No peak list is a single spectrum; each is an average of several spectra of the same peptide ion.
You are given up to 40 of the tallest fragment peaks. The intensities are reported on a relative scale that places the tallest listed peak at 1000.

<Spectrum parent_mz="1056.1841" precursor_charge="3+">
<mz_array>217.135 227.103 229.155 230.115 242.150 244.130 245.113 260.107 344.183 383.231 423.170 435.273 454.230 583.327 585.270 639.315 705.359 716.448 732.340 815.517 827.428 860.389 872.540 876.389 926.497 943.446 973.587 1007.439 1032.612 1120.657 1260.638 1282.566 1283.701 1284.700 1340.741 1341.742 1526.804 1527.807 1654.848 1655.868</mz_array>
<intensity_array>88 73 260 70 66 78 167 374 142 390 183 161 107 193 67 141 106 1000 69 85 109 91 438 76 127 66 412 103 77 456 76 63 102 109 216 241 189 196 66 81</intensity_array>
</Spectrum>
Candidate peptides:
1. MQYPINEM[+15.9949]FQTLQGEGYFTGVPAIFIR	0.99
Mods: oxidation on M8 | Theoretical neutral mass: 3165.5304 Da | Bond coverage: 11 of 26 | Protein match: 7-carboxy-7-deazaguanine synthase (queE, P64554)
Fragment assignments: int(QT) (230.115) | int(LQ) (242.150) | b2 (260.107) | b3 (423.170) | y3 (435.273) | int(PINE) (454.230) | y6 (716.448) | y7 (815.517) | y8 (872.540) | b7 (876.389) | y17-NH3^2+ (926.497) | y9 (973.587) | y10 (1120.657) | y12 (1340.741) | y12 M+1 (1341.742) | y14 (1526.804) | y14 M+1 (1527.807)

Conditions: The sample was sourced from Escherichia coli. Fragment ions were generated by HCD.